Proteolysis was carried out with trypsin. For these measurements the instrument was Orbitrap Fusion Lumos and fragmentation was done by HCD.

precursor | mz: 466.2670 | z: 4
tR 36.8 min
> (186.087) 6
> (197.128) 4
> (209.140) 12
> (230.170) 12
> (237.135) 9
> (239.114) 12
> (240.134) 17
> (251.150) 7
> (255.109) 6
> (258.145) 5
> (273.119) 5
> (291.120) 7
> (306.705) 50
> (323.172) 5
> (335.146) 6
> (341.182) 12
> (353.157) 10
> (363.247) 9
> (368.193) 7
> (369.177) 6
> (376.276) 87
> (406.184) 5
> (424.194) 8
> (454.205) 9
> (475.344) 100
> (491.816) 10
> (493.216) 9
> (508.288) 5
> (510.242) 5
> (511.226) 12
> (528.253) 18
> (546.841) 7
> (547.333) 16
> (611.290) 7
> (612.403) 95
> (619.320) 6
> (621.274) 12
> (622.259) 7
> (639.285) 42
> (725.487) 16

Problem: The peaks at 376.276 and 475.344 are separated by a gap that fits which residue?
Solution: The residue matching the gap of 99.068 is valine (V), residue mass 99.068.

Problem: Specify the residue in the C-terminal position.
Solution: Lysine, symbol K.

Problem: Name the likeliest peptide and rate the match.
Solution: NTHTGQVRGSLVHVK(+229.16)
Posterior probability: 85%
Other possibilities: other (15%)

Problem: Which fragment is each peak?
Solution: 376.28 -> y1+ | 475.34 -> y2+ | 612.40 -> y3+ | 306.71 -> y3++ | 353.16 -> b3+ | 454.21 -> b4+ | 511.23 -> b5+ | 639.29 -> b6+ | 335.15 -> b3-H2O+ | 493.22 -> b5-H2O+ | 621.27 -> b6-H2O+ | 622.26 -> b6-NH3+ | 611.29 -> a6+ | 186.09 -> int(GQ) | 209.14 -> int(VH-CO) | 237.14 -> int(VH) | 239.11 -> int(TH) | 240.13 -> int(GSL-H2O) | 258.15 -> int(GSL) | 424.19 -> int(HTGQ) | 230.17 -> cleaved tag